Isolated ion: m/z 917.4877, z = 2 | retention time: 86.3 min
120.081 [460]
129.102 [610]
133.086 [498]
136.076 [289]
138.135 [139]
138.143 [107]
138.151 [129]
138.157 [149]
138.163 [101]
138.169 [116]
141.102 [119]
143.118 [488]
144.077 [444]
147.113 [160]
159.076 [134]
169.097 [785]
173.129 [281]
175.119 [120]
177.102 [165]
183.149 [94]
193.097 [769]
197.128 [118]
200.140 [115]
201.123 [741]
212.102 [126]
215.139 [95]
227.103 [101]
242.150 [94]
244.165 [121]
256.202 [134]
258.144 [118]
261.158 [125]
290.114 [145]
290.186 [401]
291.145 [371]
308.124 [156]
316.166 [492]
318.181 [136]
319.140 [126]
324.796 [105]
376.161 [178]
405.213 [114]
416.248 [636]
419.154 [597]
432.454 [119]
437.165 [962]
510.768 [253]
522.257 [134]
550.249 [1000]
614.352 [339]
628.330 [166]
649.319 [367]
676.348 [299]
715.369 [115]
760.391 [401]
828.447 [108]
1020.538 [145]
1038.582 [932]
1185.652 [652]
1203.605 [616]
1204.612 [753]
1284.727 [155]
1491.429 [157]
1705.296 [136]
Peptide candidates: {"(+57.02)-YSEIVFPILSPDPATK": "favoured, 75%"}
Measured neutral mass: 1832.961 Da
Ion assignments:
imm. F 120.081
y1-H2O 129.102
imm. Y 136.076
y1 147.113
a1 193.097
b2-H2O 290.114
b2 308.124
y4 416.248
b3-H2O 419.154
b3 437.165
a4 522.257
b4 550.249
y6 628.330
b5 649.319
y7 715.369
y8 828.447
y10 1038.582
y11 1185.652
y12 1284.727

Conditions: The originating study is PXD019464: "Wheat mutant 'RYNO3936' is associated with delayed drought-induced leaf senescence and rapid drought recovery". The sample was prepared from Triticum aestivum. Leaf TCA/acetone protein extraction, reduction, MMTS alkylation, trypsin digestion, C18 stage-tip cleanup, iTRAQ labelling, LC-MS/MS on Orbitrap Fusion. The sample: material: leaf. enzyme=trypsin. Instrument: Orbitrap Fusion.